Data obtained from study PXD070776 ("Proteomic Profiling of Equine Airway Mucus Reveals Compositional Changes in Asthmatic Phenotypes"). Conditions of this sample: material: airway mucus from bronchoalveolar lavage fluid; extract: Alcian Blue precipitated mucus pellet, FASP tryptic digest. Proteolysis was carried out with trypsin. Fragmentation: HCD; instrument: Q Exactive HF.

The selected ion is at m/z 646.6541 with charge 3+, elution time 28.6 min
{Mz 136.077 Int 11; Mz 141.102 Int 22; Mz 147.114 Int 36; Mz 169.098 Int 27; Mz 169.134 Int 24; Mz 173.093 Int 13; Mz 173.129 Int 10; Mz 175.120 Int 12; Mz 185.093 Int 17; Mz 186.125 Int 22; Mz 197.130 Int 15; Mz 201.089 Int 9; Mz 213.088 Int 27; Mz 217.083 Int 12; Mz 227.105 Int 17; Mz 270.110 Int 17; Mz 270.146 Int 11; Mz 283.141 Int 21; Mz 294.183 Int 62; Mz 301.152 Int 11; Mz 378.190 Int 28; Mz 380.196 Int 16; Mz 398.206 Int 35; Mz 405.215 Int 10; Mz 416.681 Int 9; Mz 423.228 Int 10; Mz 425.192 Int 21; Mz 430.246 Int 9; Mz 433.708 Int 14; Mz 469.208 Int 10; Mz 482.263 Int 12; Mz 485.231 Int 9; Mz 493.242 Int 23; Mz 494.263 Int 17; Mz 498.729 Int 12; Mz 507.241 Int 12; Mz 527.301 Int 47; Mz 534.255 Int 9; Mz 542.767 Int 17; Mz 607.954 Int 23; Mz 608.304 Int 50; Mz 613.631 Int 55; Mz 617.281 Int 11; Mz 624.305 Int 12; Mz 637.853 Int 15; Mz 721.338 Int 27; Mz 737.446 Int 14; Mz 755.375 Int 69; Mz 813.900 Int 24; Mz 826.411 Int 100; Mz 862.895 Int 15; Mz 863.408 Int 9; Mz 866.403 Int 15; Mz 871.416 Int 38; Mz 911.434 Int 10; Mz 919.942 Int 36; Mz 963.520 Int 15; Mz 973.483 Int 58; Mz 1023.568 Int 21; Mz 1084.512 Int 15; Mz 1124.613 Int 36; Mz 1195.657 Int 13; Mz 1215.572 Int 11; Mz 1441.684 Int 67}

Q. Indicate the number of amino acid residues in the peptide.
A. It has 17 residues.

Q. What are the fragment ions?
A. 147.114 = y1, 294.183 = y2, 423.228 = y3, 494.263 = y4, 608.304 = y5, 755.375 = y6, 378.190 = y6^2+, 826.411 = y7, 973.483 = y8, 1215.572 = y10, 1441.684 = y12, 721.338 = y12^2+, 813.900 = y14^2+, 871.416 = y15^2+, 919.942 = y16^2+, 613.631 = y16^3+, 197.130 = b2, 405.215 = y3-H2O, 1084.512 = y9-NH3, 542.767 = y9-NH3^2+, 862.895 = y15-NH3^2+, 911.434 = y16-NH3^2+, 169.134 = a2, 173.093 = internal AE-CO, 185.093 = internal PD-CO, 186.125 = internal GK, 201.089 = internal AE, 213.088 = internal PD, 227.105 = internal PE, 270.110 = internal PDG, 301.152 = internal DGK, 398.206 = internal PDGK, 469.208 = internal PENQ, 624.305 = internal PDGKPE

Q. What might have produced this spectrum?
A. VPDGKPENQFAFNAEFK - 99%